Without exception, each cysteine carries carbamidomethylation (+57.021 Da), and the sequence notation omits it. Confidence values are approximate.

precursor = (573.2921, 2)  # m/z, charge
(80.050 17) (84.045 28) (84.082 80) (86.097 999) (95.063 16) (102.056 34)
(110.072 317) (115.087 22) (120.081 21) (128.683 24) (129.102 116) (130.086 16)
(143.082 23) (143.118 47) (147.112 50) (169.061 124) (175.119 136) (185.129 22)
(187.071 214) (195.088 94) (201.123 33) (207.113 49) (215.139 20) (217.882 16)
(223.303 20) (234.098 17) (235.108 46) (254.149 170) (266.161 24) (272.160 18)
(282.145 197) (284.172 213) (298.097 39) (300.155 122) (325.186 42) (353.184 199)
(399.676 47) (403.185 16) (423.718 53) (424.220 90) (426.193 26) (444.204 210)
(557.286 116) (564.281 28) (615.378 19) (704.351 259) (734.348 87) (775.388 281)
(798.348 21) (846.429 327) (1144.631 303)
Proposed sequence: EGIAAFLCHK (0.99)
Modified residues: only the fixed ones
Elemental formula: C51H80N14O14S
Mass error: -0.2 ppm
Intensity explained: 77%
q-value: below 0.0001
Protein's organism: Nitrososphaera viennensis
Precursor neutral mass: 1144.570 Da
Order not shown by the fragments: E1-G2
Peak labels:
84.045  immonium E-H2O
84.082  immonium K-NH3
86.097  immonium L/I
102.056  a1
110.072  immonium H
115.087  internal AA-CO
120.081  immonium F
129.102  y1-H2O
130.086  y1-NH3
143.082  internal AA
147.112  y1
169.061  b2-H2O
185.129  internal IA
187.071  b2
266.161  y2-H2O
272.160  a3
282.145  b3-H2O
284.172  y2
298.097  internal CH
300.155  b3
353.184  b4-H2O
423.718  y7++
424.220  b5-H2O
426.193  y3-H2O
444.204  y3
557.286  y4
564.281  precursor-H2O++
704.351  y5
775.388  y6
846.429  y7

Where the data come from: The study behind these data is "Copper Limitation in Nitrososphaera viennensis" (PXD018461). Organism of origin: Nitrososphaera viennensis EN76. Experimental condition: strain: EN76; material: cells; treatment: copper limitation (TETA chelator); time: 13 days; extract: TRIzol protein extract. Protease: trypsin. Acquisition instrument: Q Exactive Plus. The software merged each recognised isotope cluster into one peak at charge 1.